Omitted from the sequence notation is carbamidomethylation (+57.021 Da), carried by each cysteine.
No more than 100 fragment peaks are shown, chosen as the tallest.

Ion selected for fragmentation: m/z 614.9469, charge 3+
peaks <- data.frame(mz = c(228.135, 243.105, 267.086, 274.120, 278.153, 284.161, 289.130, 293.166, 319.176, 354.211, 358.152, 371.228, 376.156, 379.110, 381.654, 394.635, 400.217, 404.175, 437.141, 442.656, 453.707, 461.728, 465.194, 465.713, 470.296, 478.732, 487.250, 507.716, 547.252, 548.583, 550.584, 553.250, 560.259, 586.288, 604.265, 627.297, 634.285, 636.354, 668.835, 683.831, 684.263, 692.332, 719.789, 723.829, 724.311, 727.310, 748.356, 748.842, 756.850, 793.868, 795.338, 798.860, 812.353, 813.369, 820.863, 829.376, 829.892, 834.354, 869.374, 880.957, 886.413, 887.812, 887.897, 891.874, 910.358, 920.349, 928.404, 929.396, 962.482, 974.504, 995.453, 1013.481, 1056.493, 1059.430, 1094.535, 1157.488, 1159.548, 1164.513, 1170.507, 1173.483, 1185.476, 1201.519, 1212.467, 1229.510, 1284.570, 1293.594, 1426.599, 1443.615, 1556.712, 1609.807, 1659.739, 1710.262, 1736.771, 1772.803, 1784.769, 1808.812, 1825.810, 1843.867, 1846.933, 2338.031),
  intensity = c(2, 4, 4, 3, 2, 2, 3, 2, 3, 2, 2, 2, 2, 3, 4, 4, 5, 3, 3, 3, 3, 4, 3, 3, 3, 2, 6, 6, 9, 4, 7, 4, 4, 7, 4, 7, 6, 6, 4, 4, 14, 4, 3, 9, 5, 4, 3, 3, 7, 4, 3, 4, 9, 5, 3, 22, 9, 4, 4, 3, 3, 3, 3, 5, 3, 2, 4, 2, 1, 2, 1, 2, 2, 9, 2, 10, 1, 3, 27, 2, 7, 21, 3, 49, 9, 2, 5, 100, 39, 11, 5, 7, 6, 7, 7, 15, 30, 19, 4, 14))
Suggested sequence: ANTLCIDKDKCMSMR
Est. probability: 99%
Mods: only the fixed ones
Chemical formula: C72H127N23O25S4
Theoretical neutral mass: 1841.8256 Da
Explained intensity: 35%
Bonds covered: 8 of 14
Residues whose order the peaks leave open: D7-D9, C11-R15
Assignments: y2-NH3 289.130; internal CMS 379.110; b4 400.217; internal DKDK 487.250; b5 560.259; y5 684.263; y6-NH3 795.338; y6 812.353; y13-NH3^2 820.863; y13^2 829.376; y14^2 886.413; y7-NH3 910.358; b9-H2O 1013.481; y9 1170.507; y11-NH3 1426.599; y11 1443.615; y12 1556.712

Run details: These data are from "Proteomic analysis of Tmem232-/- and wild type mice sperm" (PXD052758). Sample species: Mus musculus. Sample conditions: material: sperm from caudal epididymis; time: 8 weeks old; multiplexed genotypes: Tmem232 knockout and wild type. Proteins were digested with trypsin. Run on timsTOF Pro. Fragment peaks have been charge-reduced to 1+ wherever their charge could be determined.